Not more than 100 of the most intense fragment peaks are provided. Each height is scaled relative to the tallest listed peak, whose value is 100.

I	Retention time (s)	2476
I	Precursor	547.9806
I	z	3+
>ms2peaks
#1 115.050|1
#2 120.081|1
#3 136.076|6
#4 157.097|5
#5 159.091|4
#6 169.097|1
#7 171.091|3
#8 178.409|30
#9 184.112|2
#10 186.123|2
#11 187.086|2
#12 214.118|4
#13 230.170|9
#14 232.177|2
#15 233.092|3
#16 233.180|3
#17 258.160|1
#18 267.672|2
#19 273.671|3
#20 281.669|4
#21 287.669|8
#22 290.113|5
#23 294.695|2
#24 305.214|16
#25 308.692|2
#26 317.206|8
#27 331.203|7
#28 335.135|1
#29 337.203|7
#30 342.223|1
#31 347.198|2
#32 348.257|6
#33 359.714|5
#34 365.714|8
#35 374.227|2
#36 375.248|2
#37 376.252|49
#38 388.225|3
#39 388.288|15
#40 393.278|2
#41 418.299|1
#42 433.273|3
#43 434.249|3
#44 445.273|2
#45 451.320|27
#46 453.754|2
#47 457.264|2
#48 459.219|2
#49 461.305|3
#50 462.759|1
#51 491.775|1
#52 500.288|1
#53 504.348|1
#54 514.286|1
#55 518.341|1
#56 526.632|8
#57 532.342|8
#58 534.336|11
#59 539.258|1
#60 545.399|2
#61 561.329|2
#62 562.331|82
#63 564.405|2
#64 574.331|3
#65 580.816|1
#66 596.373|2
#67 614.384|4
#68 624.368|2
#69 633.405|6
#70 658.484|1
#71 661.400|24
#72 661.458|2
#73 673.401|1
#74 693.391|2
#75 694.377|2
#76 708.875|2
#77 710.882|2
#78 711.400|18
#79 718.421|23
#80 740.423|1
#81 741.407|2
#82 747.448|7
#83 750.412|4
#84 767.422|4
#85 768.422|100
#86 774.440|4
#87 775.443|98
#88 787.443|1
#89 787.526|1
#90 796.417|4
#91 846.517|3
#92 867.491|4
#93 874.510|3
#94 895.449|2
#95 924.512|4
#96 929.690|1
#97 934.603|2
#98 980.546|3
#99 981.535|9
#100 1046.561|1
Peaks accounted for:
- 451.32: y1 +K[TMTpro]
- 614.38: y2 +Y
- 711.40: y3 +N[Ammonia-loss]
- 768.42: y4 +G
- 867.49: y5 +V
- 434.25: y5^2
- 924.51: y6 +G
- 462.76: y6^2
- 981.54: y7 +G
- 376.25: b1 +[TMTpro]-A
- 562.33: b2 +W
- 661.40: b3 +V
- 718.42: b4 +G
- 775.44: b5 +G
- 874.51: b6 +V
- 596.37: y2-H2O
- 693.39: y3-H2O
- 694.38: y3-NH3
- 750.41: y4-H2O
- 348.26: a1
- 534.34: a2
- 633.41: a3
- 747.45: a5
- 846.52: a6
- 115.05: GG internal
- 157.10: VG internal
- 214.12: VGG internal
- 136.08: Y immonium
- 159.09: W immonium
- 305.21: whole tag
First choice: [TMTpro]-AWVGGVGN[Ammonia-loss]YK[TMTpro] 0.75

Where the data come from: Derived from Homo sapiens. Sample details: strain: HCT116; material: cell lysate; extract: soluble fraction after 48-58 °C heat gradient; multiplexed treatments: water control, O-acetyl-ADP-ribose, ADP-ribose, nicotinamide, NAD, AMP (1 mM each). Proteolysis was carried out with trypsin. Data were collected with HCD fragmentation on Orbitrap Fusion Lumos.